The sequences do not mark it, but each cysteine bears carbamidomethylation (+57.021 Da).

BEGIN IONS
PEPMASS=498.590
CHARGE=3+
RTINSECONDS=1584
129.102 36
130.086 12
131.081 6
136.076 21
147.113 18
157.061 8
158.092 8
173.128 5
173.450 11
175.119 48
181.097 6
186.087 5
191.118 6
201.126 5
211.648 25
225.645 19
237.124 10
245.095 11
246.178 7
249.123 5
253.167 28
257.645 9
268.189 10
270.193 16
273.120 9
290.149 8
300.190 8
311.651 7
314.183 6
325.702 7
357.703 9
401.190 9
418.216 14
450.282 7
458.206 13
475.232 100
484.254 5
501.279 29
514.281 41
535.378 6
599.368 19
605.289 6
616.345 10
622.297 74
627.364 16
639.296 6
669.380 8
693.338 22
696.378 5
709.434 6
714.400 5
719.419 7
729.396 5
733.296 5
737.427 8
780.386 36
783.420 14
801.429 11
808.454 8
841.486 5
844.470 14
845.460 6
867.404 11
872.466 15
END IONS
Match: LRPM(+15.99)LSSAFGQDR
Match confidence: 99%
Could also be: none close
Chemical formula: C63H104N20O20S | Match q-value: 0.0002 | Taxon: Mus musculus | Neutral mass: 1492.748 Da
Labelled peaks: 475.232: y4 | 622.297: y5 | 175.119: y1 | 514.281: b4 | 253.167: b2-17 | 693.338: y6 | 599.368: a5 | 627.364: b5 | 270.193: b2 | 872.466: b8 | 844.470: a8 | 783.420: b7-18 | 458.206: y4-17 | 801.429: b7 | 245.095: int. PM(+15.99) | 867.404: y8 | 257.645: b4(2+) | 357.703: b6(2+) | 273.120: y2-17 | 290.149: y2 | 158.092: y1-17 | 737.427: b7-64 | 450.282: b4-64 | 311.651: y5(2+) | 314.183: b5(2+) | 173.128: int. LS-28 | 714.400: b6 | 186.087: int. GQ | 201.126: int. LS | 696.378: b6-18

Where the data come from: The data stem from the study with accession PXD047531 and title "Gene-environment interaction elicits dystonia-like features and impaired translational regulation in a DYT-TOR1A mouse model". The sample comes from Mus musculus. The study tests whether a peripheral nerve crush injury triggers dystonia-like movement in mice carrying the DYT-TOR1A knock-in mutation, compared with wild-type mice. Cortex, striatum and cerebellum from injured and naive animals were profiled by proteomics as part of a multi-omic analysis. Experimental condition: material: cerebral cortex; treatment: naive (no nerve injury); fraction: 5. The proteins were cleaved with trypsin. Fragment spectra were generated by HCD and measured on Orbitrap Fusion.